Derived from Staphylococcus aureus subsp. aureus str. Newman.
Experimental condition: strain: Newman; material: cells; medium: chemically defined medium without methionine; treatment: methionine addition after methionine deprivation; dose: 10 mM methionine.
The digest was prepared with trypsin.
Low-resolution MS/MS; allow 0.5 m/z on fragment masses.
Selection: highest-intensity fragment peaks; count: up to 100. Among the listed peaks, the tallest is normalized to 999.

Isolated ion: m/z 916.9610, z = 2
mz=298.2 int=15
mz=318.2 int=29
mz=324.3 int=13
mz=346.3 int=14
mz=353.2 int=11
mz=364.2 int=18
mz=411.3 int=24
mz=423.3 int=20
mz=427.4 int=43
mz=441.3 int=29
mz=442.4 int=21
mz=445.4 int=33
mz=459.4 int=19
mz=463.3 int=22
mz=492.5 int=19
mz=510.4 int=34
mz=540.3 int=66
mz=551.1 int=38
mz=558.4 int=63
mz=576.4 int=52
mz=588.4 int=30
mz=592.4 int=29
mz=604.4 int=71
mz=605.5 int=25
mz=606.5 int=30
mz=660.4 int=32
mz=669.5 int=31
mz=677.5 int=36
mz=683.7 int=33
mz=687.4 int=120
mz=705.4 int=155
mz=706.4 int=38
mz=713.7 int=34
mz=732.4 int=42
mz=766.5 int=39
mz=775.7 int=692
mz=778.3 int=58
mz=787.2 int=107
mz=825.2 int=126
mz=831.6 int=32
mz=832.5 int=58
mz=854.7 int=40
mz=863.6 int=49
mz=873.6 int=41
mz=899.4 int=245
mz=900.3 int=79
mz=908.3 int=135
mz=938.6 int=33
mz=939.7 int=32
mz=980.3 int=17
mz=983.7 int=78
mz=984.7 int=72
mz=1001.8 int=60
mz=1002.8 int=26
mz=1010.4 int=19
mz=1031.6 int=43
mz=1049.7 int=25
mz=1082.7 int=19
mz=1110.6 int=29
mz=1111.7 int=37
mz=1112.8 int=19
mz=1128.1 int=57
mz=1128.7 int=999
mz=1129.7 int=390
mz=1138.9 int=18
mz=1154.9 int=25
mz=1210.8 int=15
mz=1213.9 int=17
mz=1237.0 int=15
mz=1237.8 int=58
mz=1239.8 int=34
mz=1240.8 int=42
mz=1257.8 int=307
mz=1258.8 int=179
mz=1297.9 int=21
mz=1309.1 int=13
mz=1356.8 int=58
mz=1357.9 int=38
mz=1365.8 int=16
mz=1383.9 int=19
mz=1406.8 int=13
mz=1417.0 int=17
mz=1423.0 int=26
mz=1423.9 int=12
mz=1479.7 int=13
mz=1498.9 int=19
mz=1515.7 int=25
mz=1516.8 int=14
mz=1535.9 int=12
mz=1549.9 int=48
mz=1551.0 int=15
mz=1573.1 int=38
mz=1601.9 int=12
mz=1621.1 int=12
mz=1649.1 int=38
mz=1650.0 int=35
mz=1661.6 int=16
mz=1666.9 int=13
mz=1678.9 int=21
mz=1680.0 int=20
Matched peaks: y(2) 318.2; y(9) 1031.6; y(10) 1128.7; y(11) 1257.8; y(12) 1356.8; y(14)²⁺ 787.2; b(5) 576.4; b(6) 705.4; b(14) 1515.7; b(15) 1678.9; y(10)-H2O 1110.6; y(10)-NH3 1111.7; y(11)-H2O 1239.8; y(11)-NH3 1240.8; b(5)-H2O 558.4; b(6)-H2O 687.4; b(8)-NH3 899.4; a(6) 677.5; prec-H2O²⁺ 908.3; b(6) M+1 706.4; b(8)-NH3 M+1 900.3; y(10)-NH3 M+1 1112.8; y(10) M+1 1129.7; y(11) M+1 1258.8; y(12) M+1 1357.9; b(14) M+1 1516.8; b(15) M+1 1680.0
Plausible peptides:
- IFSEVEPNPSTNTVYK[Label:13C(6)15N(2)] (prob. 0.99)
Molecular formula: C76[13C]6H125N17[15N]2O28; Protein: Aldehyde-alcohol dehydrogenase (adhE, A0A0H3KDE4); Location: 521-536; Species: Staphylococcus aureus; Measured neutral mass: 1831.907 Da; Residues whose order the peaks leave open: I1-F2, S3-E4, N8-V14